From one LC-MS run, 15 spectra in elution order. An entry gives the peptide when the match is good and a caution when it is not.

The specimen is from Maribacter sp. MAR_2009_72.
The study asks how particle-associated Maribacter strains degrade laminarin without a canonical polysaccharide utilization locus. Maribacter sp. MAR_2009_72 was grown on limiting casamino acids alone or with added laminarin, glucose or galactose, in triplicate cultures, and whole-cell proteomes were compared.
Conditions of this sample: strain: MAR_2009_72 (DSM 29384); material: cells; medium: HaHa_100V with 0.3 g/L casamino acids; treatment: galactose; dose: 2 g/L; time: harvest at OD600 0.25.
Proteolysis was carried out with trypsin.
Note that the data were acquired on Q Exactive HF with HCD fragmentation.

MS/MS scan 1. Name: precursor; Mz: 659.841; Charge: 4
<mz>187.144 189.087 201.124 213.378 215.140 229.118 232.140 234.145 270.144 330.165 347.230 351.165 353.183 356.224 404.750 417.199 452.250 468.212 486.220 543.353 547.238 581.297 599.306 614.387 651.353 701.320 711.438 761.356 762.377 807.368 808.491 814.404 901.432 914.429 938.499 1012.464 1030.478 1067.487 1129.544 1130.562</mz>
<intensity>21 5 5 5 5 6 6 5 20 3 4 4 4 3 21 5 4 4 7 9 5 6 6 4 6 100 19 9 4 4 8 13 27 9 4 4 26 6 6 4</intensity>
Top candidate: TISSEKDPSYKPHN[Deamidated]GGGAPPAPVLSK selected as M+1
How sure: 85%
Runners-up: another sequence or form [15%]
Labelled peaks: 187.144: a2, 215.140: b2, 234.145: y2, 347.230: y3, 356.224: y7^2, 404.750: y8^2, 417.199: internal ISSE, 543.353: y5, 614.387: y6, 711.438: y7, 808.491: y8, 914.429: b18^2

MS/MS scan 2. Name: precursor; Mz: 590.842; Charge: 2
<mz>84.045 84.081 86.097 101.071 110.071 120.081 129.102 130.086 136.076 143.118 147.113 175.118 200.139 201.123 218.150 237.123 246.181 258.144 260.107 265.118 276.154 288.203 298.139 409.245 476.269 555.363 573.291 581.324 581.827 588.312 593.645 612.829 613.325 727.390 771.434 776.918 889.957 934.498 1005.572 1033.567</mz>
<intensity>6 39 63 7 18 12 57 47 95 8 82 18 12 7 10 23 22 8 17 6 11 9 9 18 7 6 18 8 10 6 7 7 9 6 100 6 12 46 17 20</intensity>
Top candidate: RLATITDYVK selected as M+1
How sure: 80%
Runners-up: another sequence or form [20%]
Labelled peaks: 84.081: K-17 immonium, 86.097: L/I immonium, 129.102: y1-18, 130.086: y1-17, 136.076: Y immonium, 147.113: y1, 246.181: y2, 409.245: y3, 555.363: b5, 581.827: prec-17^2, 771.434: b7, 934.498: b8, 1005.572: a9, 1033.567: b9

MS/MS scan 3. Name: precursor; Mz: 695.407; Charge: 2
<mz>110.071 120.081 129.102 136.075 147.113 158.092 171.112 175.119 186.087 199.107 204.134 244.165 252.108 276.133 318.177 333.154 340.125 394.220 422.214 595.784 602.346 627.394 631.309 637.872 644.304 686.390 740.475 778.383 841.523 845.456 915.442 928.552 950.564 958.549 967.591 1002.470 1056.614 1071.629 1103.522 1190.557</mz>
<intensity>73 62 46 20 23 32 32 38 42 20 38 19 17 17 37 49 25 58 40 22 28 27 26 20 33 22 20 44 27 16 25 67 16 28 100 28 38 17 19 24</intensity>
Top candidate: GINHPVLNLLNGK selected as M+1
How sure: 99%
Runners-up: nothing close
Labelled peaks: 110.071: H immonium, 129.102: y1-18, 147.113: y1, 171.112: b2, 204.134: y2, 318.177: y3, 394.220: a4, 422.214: b4, 686.390: prec-17^2, 845.456: b8, 950.564: y9-17, 958.549: b9, 967.591: y9, 1071.629: b10

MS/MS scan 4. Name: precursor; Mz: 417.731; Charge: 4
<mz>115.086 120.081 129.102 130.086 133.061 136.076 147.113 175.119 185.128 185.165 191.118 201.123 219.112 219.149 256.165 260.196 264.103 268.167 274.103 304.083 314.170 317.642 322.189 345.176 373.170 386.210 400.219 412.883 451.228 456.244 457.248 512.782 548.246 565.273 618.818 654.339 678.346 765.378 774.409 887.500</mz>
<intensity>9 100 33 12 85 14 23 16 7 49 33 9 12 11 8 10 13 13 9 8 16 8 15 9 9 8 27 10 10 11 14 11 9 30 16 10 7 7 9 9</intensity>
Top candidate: LVFAPDHLDVHYLK selected as M+1
How sure: 99%
Runners-up: nothing close
Labelled peaks: 120.081: F immonium, 129.102: y1-18, 130.086: y1-17, 136.076: Y immonium, 147.113: y1, 185.165: a2, 260.196: y2, 412.883: y10^3, 512.782: y8^2, 618.818: y10^2, 654.339: y11^2, 774.409: y6, 887.500: y7

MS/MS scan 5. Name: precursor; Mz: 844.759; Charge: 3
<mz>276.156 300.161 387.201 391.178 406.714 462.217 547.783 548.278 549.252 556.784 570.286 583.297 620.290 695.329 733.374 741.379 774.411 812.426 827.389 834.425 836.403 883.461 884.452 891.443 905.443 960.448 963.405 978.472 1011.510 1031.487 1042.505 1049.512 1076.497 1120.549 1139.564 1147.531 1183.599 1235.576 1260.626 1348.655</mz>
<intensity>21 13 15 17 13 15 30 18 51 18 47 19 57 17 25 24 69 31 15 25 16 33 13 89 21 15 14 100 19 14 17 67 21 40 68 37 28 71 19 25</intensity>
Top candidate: ALKGGDAQAAQTAIDAASGTIASADEK selected as M+1
How sure: 99%
Runners-up: nothing close
Labelled peaks: 276.156: y2, 391.178: y3, 406.714: b9^2, 462.217: y4, 547.783: b12-18^2, 548.278: b12-17^2, 549.252: y5, 556.784: b12^2, 583.297: b13-18^2, 620.290: y6, 733.374: y7, 741.379: b8, 812.426: b9, 834.425: y8, 883.461: b10, 891.443: y9, 960.448: y10-18, 978.472: y10, 1011.510: b11, 1031.487: y11-18, 1049.512: y11, 1120.549: y12, 1183.599: b13, 1235.576: y13, 1348.655: y14

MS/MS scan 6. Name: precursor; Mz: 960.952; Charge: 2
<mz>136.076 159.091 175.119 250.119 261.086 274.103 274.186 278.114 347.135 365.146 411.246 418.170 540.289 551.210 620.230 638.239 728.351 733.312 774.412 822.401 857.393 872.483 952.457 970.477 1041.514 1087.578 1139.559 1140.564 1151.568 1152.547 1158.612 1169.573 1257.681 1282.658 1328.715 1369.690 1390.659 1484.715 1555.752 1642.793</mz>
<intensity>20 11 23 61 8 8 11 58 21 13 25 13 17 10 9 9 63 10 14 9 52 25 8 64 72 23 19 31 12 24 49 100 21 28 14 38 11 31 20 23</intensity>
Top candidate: NYSADSIQALEGMEHVR selected as M+1
How sure: 99%
Runners-up: nothing close
Labelled peaks: 136.076: Y immonium, 175.119: y1, 250.119: a2, 261.086: b2-17, 274.103: internal SAD, 274.186: y2, 278.114: b2, 347.135: b3-18, 365.146: b3, 411.246: y3, 418.170: b4-18, 540.289: y4, 551.210: b5, 620.230: b6-18, 638.239: b6, 728.351: y6, 733.312: b7-18, 857.393: y7, 970.477: y8, 1041.514: y9, 1151.568: y10-18, 1152.547: y10-17, 1169.573: y10, 1282.658: y11, 1369.690: y12, 1484.715: y13, 1555.752: y14, 1642.793: y15

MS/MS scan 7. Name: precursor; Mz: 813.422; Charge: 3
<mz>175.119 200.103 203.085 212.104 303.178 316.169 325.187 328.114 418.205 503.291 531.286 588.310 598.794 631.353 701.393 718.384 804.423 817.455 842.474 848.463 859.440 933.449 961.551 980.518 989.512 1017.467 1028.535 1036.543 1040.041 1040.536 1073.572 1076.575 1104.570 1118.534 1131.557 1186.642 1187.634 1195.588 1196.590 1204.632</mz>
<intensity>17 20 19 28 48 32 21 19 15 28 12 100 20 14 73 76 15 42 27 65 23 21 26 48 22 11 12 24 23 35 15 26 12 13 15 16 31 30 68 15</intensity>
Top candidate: ASAQTGFRNPTTQDLFIGLDAGR selected as M+2
How sure: 99%
Runners-up: nothing close
Labelled peaks: 175.119: y1, 200.103: internal AQ, 212.104: b3-18, 303.178: y3, 418.205: y4, 531.286: y5, 588.310: y6, 701.393: y7, 848.463: y8, 933.449: b9, 961.551: y9, 989.512: y18^2, 1040.041: y19^2, 1040.536: y19^2 13C, 1076.575: y10, 1131.557: b11, 1204.632: y11

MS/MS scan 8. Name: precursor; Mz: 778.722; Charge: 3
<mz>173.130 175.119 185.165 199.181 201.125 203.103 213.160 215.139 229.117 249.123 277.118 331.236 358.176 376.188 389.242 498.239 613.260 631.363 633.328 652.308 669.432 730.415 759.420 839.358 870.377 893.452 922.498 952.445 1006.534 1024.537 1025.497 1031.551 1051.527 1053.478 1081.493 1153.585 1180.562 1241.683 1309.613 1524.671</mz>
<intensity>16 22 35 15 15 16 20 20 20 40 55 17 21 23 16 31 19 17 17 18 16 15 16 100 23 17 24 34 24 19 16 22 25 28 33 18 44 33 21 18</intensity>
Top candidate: SGGGITHLSTLEEEYQELLEK selected as M+1
How sure: 90%
Runners-up: nothing close
Labelled peaks: 389.242: y3, 631.363: y5, 759.420: y6, 893.452: b10-18, 922.498: y7, 1006.534: b11-18, 1024.537: b11, 1051.527: y8, 1153.585: b12, 1180.562: y9, 1309.613: y10

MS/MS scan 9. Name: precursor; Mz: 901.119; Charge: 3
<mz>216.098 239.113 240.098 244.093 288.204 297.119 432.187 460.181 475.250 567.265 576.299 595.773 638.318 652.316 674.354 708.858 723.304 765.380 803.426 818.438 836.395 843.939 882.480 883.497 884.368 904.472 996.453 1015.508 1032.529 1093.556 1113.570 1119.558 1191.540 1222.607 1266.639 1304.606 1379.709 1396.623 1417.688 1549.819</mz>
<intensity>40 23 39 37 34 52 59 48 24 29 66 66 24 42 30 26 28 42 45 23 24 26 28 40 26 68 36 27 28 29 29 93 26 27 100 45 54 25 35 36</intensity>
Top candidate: QQGYFNYLHGIIFSQTNLTQAEK selected as M+1
How sure: 80%
Runners-up: Q[Deamidated]QGYFNYLHGIIFSQTNLTQAEK [10%]
The 1 Da shift has two readings: isotope or deamidation.
Labelled peaks, taking the likeliest candidate: 216.098: internal SQ, 239.113: b2-18, 240.098: b2-17, 297.119: b3-17, 460.181: b4-17, 475.250: y4, 567.265: b9-18^2, 576.299: y5, 595.773: b10-18^2, 652.316: b11-18^2, 708.858: b12-18^2, 803.426: y7, 843.939: y15^2, 884.368: b7-17, 904.472: y8, 996.453: b8-18, 1015.508: y9-17, 1032.529: y9, 1113.570: b19^2, 1119.558: y10, 1191.540: b10-17, 1222.607: y21^2, 1266.639: y11, 1304.606: b11-17, 1379.709: y12, 1417.688: b12-17, 1549.819: y14

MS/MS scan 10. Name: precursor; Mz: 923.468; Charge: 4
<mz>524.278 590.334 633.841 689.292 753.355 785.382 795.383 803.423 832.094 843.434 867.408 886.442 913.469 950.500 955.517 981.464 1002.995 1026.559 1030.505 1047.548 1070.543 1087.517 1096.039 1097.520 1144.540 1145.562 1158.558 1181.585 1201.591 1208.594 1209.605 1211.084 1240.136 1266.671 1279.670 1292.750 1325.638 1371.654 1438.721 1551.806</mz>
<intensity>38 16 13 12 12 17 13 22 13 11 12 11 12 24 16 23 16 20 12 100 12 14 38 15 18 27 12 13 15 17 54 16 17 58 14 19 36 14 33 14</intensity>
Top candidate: IKPGSGIGSSAASSAGAVWAMNHLLDYPFNNTDLVK selected as M+2
How sure: 90%
Runners-up: nothing close
Labelled peaks: 524.278: y9^2, 689.292: internal PFNNTD, 803.423: y7, 950.500: y8, 955.517: b11, 1002.995: y17^2, 1026.559: b12, 1047.548: y9, 1087.517: y18-17^2, 1096.039: y18^2, 1145.562: y19^2, 1181.585: b35^3, 1209.605: y21^2, 1240.136: b26^2, 1325.638: y11, 1438.721: y12, 1551.806: y13

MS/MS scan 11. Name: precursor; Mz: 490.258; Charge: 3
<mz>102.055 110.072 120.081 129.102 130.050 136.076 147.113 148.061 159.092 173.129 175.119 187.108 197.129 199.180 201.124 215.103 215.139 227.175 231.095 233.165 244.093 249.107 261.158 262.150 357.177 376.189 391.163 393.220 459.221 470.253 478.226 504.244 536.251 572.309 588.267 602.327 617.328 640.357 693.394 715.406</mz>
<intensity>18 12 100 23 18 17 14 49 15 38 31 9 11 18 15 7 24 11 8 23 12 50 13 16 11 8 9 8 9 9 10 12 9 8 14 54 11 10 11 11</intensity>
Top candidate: EFLDTFIIGQER selected as M+1
How sure: 60%
Runners-up: another sequence or form [40%]
Labelled peaks: 102.055: a1, 120.081: F immonium, 175.119: y1, 376.189: internal FLD, 588.267: b5-18, 602.327: y5, 715.406: y6

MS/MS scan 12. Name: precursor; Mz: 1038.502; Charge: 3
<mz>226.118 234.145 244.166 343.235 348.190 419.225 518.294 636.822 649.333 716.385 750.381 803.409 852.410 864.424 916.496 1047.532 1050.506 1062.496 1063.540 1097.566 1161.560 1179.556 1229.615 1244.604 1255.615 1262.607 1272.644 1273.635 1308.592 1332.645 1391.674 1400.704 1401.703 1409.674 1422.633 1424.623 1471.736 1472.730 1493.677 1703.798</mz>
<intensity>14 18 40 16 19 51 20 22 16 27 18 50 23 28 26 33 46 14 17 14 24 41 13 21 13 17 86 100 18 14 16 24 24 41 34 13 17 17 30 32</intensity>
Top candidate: GKVMLN[Deamidated]GTEMVTFPIANEEWNTMVANSK selected as M+1
How sure: 90%
Runners-up: nothing close
Labelled peaks: 234.145: y2, 348.190: y3, 419.225: y4, 518.294: y5, 649.333: y6, 750.381: y7, 852.410: y15^2, 864.424: y8, 1050.506: y9, 1062.496: b10, 1161.560: b11, 1179.556: y10, 1244.604: b12-18, 1262.607: b12, 1308.592: y11, 1391.674: b13-18, 1409.674: b13, 1422.633: y12, 1493.677: y13, 1703.798: y15

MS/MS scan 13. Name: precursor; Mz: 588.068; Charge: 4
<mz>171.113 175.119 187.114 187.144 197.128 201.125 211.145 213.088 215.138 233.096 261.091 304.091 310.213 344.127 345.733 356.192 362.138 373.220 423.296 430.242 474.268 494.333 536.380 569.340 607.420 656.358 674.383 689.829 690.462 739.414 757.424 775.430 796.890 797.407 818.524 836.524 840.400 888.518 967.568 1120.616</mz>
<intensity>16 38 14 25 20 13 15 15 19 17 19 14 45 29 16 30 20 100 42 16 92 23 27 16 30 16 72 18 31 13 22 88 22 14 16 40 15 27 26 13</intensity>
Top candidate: IPVIIATQMMETMITSLTPTR selected as M+2
How sure: 99%
Runners-up: nothing close
Labelled peaks: 175.119: y1, 187.114: y3^2, 187.144: internal IT-28, 197.128: internal PV, 201.125: internal SL, 211.145: b2, 215.138: internal IT, 233.096: internal TM, 261.091: internal ME, 310.213: b3, 344.127: internal MET-18, 356.192: y3-17, 362.138: internal MET, 373.220: y3, 423.296: b4, 474.268: y4, 494.333: internal PVIIA, 536.380: b5, 569.340: y5-18, 607.420: b6, 674.383: y6, 690.462: b7-18, 757.424: y7-18, 775.430: y7, 818.524: b8-18, 836.524: b8, 888.518: y8, 967.568: b9, 1120.616: y10

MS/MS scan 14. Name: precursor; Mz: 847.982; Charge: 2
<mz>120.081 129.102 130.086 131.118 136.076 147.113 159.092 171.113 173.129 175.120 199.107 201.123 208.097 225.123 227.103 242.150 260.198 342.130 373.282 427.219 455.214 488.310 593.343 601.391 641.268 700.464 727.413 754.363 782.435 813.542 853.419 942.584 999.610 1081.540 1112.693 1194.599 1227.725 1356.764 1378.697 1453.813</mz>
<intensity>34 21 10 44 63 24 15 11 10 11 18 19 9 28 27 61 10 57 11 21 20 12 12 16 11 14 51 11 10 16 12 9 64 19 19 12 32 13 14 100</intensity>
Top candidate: IQPEDIGELVLN[Deamidated]LLK
How sure: 99%
Runners-up: nothing close
Labelled peaks: 129.102: y1-18, 130.086: y1-17, 147.113: y1, 171.113: internal IG, 199.107: internal PE-28, 225.123: b2-17, 227.103: internal PE, 242.150: b2, 260.198: y2, 342.130: internal PED, 373.282: y3, 455.214: internal PEDI, 488.310: y4, 601.391: y5, 700.464: y6, 727.413: y13^2, 782.435: y14-18^2, 813.542: y7, 942.584: y8, 999.610: y9, 1112.693: y10, 1227.725: y11, 1356.764: y12, 1453.813: y13

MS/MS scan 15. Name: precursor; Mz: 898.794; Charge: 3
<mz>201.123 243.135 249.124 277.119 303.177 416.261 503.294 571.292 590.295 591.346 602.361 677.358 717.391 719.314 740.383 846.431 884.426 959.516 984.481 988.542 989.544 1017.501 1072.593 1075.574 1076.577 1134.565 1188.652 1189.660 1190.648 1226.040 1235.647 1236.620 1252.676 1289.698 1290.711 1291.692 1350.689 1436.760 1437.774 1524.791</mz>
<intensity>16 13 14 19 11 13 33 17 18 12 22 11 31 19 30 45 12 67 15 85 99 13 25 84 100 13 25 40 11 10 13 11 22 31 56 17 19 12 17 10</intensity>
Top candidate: FEEALEPLETALDYIIEDVSLQR selected as M+1
How sure: 99%
Runners-up: nothing close
Labelled peaks: 249.124: a2, 277.119: b2, 303.177: y2, 416.261: y3, 503.294: y4, 602.361: y5, 717.391: y6, 846.431: y7, 959.516: y8, 1072.593: y9, 1350.689: y11